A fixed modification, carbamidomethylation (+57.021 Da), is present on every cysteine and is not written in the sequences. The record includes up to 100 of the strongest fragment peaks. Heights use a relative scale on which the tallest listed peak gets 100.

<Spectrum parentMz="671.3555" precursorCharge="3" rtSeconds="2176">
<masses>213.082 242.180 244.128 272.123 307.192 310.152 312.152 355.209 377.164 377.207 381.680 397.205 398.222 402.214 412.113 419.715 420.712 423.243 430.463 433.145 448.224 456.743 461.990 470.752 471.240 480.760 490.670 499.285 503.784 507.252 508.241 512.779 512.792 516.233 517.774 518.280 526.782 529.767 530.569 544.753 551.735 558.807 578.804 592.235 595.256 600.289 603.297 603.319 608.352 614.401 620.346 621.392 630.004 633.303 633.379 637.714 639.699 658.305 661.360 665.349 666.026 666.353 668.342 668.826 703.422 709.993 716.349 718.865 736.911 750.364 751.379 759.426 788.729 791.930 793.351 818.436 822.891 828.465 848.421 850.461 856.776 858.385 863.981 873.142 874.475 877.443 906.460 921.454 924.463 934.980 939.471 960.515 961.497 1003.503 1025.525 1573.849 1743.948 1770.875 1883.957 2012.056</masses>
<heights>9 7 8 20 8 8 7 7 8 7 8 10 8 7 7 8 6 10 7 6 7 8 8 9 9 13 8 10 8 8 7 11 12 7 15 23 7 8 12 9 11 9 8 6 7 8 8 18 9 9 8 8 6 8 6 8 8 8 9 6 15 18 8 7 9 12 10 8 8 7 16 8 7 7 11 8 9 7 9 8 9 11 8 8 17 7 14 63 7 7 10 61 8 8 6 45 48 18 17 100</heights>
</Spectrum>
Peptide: KLMAADAHTIPLFPETEK, probability 90%
PTMs: none
Monoisotopic mass: 2011.0448 Da
Mass error: -0.1 ppm
Explained intensity: 31%
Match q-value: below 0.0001
Taxon: Caulobacter vibrioides
Measured neutral mass: 2011.045 Da
What each peak is: 377.207 [y3] | 603.297 [y5] | 750.364 [y6] | 960.515 [y8] | 480.760 [y8^2+] | 1770.875 [y16] | 1883.957 [y17] | 419.715 [b8^2+] | 939.471 [b9] | 526.782 [b10^2+] | 818.436 [b15^2+] | 877.443 [y16-NH3^2+] | 921.454 [b9-H2O] | 517.774 [b10-H2O^2+] | 924.463 [b17-H2O^2+] | 665.349 [p-H2O^3+] | 2012.056 [p] | 310.152 [int. AHT]

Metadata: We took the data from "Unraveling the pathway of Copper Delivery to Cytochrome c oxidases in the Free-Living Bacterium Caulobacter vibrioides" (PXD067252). This one is from Caulobacter vibrioides NA1000. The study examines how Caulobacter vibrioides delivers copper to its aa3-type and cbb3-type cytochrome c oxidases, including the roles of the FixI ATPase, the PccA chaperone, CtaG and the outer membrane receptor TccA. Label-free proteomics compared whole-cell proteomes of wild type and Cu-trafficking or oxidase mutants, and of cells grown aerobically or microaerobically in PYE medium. Conditions of this sample: strain: NA1000; material: whole cells. Proteins were proteolysed with trypsin. The peptides were measured on timsTOF Pro.